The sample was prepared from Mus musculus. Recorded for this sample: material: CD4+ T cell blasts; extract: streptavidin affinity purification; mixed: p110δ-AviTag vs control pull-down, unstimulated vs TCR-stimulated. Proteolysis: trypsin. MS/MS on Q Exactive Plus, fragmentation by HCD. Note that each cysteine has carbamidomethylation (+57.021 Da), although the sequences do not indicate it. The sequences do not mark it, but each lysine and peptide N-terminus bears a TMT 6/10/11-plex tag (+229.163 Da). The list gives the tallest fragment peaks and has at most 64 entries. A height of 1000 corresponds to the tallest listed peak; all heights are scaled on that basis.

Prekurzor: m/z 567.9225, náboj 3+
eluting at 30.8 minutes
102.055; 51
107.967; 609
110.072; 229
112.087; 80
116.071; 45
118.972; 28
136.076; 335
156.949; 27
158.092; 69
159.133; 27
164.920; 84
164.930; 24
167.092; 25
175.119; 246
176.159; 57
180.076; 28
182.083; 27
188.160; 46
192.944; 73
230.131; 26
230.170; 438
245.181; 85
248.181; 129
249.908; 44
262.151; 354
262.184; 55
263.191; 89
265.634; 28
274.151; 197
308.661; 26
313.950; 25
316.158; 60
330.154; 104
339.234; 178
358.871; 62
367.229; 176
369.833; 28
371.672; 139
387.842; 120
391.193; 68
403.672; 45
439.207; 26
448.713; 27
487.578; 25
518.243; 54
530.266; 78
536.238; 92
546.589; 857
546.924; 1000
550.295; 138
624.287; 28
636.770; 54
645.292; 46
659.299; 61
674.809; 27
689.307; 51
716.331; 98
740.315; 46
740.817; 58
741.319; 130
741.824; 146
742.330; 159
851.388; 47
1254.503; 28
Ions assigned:
175.12 → y1 +R
262.15 → y2 +S
391.19 → y3 +E
274.15 → y4++ +R
448.71 → y7++ +YAD
367.23 → b1 +H
265.63 → b2++ +M[Dioxidation]
659.30 → b3 +E
330.15 → b3++
403.67 → b4++ +M[Oxidation]
158.09 → y1-NH3
645.29 → y5-NH3
716.33 → y6-NH3
339.23 → a1
546.59 → prec-CH4SO+++
102.06 → imm. E
110.07 → imm. H
112.09 → imm. R-NH3
136.08 → imm. Y
230.17 → tag ion
546.92 → prec-CH4SO+++ iso1
Ranking:
* HM[Dioxidation]EM[Oxidation]YADRESR (90%)
Precursor mass error: +0.4 ppm | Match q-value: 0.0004 | Organism: Mus musculus | Residues the ladder does not order: Y5-D7